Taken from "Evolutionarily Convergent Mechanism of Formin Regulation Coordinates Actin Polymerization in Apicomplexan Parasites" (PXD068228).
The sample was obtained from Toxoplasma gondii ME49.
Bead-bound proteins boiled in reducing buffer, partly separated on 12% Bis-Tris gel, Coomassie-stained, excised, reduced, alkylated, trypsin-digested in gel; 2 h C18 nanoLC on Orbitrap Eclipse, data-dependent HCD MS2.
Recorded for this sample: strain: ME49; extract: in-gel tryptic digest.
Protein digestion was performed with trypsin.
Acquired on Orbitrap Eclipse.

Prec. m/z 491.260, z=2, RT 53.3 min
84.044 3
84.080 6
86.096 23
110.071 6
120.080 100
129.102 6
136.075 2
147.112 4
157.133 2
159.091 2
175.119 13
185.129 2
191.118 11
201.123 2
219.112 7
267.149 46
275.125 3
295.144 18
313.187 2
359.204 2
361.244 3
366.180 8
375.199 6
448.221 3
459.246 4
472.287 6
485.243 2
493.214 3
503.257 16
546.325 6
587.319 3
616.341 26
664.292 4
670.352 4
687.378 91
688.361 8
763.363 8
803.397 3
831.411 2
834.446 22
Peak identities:
- y1+ +R, 175.119
- y3+ +AE, 375.199
- y4+ +Q, 503.257
- y5+ +L, 616.341
- y6+ +A, 687.378
- y7+ +F, 834.446
- b2+ +FF, 295.144
- b3+ +A, 366.180
- y4-H2O+, 485.243
- y6-NH3+, 670.352
- a2+, 267.149
- int. AL-CO, 157.133
- int. AL, 185.129
- int. FA-CO, 191.118
- int. FA, 219.112
- int. ALQ, 313.187
- imm(E-H2O), 84.044
- imm(L/I), 86.096
- imm(F), 120.080
Top candidate: FFALQAER [almost certain]
Modifications: none | Elemental formula: C46H68N12O12 | Calculated mass: 980.5080 Da | Explained intensity: 82% | Bond coverage: 6 of 7 | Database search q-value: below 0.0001 | Neutral mass: 980.505 Da | Stretches of unproven order: A6-E7